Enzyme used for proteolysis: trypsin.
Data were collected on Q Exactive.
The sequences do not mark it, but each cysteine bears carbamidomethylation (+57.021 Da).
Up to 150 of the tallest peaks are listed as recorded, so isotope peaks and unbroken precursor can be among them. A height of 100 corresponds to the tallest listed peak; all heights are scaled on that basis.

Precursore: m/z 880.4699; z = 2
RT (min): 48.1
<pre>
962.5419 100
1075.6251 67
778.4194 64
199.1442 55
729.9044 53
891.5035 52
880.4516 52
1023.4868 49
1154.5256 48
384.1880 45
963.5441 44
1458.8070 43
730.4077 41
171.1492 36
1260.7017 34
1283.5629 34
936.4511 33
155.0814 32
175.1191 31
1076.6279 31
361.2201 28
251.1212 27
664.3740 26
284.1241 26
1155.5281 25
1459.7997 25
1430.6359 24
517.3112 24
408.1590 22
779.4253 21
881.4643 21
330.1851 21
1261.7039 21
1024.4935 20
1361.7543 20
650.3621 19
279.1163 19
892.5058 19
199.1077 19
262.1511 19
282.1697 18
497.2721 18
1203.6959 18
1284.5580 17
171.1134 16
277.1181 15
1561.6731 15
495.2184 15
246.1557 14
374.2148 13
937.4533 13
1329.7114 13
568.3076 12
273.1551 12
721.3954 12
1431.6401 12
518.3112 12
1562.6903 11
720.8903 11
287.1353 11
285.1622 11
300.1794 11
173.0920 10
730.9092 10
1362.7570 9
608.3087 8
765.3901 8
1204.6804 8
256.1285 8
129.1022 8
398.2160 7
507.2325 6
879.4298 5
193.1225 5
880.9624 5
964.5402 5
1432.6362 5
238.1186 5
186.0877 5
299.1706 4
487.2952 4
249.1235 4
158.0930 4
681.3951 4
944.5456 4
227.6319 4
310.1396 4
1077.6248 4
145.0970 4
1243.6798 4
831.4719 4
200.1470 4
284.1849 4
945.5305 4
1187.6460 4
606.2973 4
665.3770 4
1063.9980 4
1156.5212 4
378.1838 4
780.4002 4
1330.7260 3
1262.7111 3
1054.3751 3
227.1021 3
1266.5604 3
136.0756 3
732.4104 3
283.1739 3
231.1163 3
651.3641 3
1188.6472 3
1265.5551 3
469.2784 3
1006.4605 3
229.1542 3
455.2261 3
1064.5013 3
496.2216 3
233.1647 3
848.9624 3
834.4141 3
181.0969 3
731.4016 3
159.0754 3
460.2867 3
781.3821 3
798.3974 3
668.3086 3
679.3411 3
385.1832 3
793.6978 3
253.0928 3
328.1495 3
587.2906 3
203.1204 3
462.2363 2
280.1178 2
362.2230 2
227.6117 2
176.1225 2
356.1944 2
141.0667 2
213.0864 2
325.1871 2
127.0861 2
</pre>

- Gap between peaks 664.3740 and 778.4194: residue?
  A difference of 114.0454 is observed; it matches asparagine (N), residue mass 114.0429.

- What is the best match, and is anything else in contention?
  1. ATEPTGQLAINFGVVSR (very high)

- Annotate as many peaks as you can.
  141.0667 [internal TG-H2O], 145.0970 [a2], 155.0814 [b2-H2O], 158.0930 [y1-NH3], 159.0754 [internal TG], 171.1134 [internal PT-CO], 171.1492 [internal VV-CO], 173.0920 [b2], 175.1191 [y1], 176.1225 [y1 iso1], 181.0969 [internal PT-H2O], 186.0877 [internal GQ], 199.1077 [internal PT], 199.1442 [internal VV], 200.1470 [internal VV iso1], 227.1021 [internal EP], 238.1186 [internal PTG-H2O], 256.1285 [internal PTG], 262.1511 [y2], 284.1241 [b3-H2O], 287.1353 [internal TGQ], 299.1706 [internal GQL], 310.1396 [internal TEP-H2O], 328.1495 [internal TEP], 361.2201 [y3], 362.2230 [y3 iso1], 384.1880 [internal PTGQ], 460.2867 [y4], 497.2721 [internal PTGQL], 517.3112 [y5], 518.3112 [y5 iso1], 568.3076 [internal PTGQLA], 664.3740 [y6], 665.3770 [y6 iso1], 721.3954 [y14-NH3++], 729.9044 [y14++], 730.4077 [y14++ iso1], 730.9092 [y14++ iso2], 778.4194 [y7], 779.4253 [y7 iso1], 798.3974 [b8], 891.5035 [y8], 892.5058 [y8 iso1], 962.5419 [y9], 963.5441 [y9 iso1], 964.5402 [y9 iso2], 1075.6251 [y10], 1076.6279 [y10 iso1], 1077.6248 [y10 iso2], 1243.6798 [y12-NH3], 1260.7017 [y12], 1261.7039 [y12 iso1], 1262.7111 [y12 iso2], 1361.7543 [y13], 1362.7570 [y13 iso1], 1458.8070 [y14], 1459.7997 [y14 iso1]

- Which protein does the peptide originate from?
  Lipoprotein (MXAN_2270, Q1DA32), residues 647 to 663.